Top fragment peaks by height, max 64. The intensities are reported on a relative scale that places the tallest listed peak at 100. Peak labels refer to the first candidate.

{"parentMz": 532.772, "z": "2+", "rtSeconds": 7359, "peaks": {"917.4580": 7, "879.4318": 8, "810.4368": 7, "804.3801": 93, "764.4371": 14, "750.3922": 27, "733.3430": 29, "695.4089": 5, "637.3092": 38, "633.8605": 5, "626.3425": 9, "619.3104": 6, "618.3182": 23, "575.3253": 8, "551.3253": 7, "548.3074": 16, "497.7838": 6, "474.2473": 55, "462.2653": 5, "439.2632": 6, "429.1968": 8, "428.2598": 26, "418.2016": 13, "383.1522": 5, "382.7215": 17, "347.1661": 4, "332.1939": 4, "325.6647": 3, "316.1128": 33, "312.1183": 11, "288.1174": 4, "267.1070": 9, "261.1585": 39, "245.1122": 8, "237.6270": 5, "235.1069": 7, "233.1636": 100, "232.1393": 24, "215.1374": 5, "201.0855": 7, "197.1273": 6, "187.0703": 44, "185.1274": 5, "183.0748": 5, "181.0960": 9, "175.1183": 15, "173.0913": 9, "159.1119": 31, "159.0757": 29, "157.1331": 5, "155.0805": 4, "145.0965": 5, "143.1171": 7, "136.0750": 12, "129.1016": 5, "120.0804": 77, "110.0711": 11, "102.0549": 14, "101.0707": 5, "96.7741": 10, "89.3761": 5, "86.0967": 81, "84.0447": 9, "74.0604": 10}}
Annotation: 86.0967: immonium L/I; 120.0804: immonium F; 157.1331: LA-CO internal; 175.1183: y1; 185.1274: LA internal; 232.1393: y2; 233.1636: a2; 261.1585: b2; 332.1939: b3; 347.1661: y3; 418.2016: y4; 618.3182: y6; 733.3430: y7; 804.3801: y8; 917.4580: y9
Putative IDs: {"FLADSIADGR": 0.99}
Theoretical neutral mass: 1063.5298 Da | Intensity explained: 46% | Bonds covered: 8 of 9 | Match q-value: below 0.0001 | Measured neutral mass: 1063.529 Da | Order taken from the database: S5-I6
Further peaks fit a co-eluting peptide: DAELYPAMR, charge 2, m/z 533.25; its peaks: 187.0703: b2; 316.1128: b3; 429.1968: b4; 474.2473: y4; 637.3092: y5; 750.3922: y6; 879.4318: y7

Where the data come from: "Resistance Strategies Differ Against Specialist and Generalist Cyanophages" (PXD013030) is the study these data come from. Recorded for this sample: organism: Synechococcus; treatment: cyanophage infection. Proteolytic enzyme: trypsin. Fragmentation by HCD; spectra measured on Q Exactive.